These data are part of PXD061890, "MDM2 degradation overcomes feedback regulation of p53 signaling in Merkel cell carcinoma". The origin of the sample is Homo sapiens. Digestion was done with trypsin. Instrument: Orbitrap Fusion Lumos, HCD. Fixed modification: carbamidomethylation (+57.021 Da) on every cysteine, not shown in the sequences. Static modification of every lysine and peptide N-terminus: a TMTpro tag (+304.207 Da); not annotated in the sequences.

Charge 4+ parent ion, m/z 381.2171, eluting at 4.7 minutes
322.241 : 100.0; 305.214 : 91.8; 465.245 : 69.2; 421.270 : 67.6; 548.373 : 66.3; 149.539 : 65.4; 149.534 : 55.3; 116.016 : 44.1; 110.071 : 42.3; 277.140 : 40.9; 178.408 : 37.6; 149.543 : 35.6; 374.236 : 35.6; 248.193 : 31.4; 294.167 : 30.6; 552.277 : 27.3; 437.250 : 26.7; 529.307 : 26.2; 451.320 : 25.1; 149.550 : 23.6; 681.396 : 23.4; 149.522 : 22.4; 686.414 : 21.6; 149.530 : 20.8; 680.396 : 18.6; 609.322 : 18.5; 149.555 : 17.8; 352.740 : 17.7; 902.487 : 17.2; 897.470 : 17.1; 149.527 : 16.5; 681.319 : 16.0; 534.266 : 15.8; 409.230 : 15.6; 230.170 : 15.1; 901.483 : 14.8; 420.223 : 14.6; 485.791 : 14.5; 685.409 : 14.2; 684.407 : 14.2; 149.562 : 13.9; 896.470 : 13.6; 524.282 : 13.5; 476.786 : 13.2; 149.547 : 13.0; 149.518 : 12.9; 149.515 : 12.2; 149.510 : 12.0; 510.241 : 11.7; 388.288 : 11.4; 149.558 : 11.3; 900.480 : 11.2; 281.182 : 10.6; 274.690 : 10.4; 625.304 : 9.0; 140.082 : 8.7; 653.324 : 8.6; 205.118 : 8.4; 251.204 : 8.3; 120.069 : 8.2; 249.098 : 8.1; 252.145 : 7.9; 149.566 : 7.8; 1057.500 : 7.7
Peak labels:
m/z 110.071: immonium H
m/z 274.690: y2++
m/z 281.182: y4+++
m/z 305.214: whole tag
m/z 352.740: y3++
m/z 421.270: y4++
m/z 437.250: a1+
m/z 451.320: y1+
m/z 465.245: b1+
m/z 476.786: y5-H2O++
m/z 485.791: y5++
m/z 510.241: internal SEHR
m/z 524.282: a2+
m/z 529.307: y6++
m/z 534.266: b2-H2O+
m/z 548.373: y2+
m/z 552.277: b2+
m/z 653.324: a3+
m/z 681.319: b3+
Assignment: CSEHRPK
Match confidence: 99%
Precursor neutral mass: 1520.839 Da
Order taken from the database: none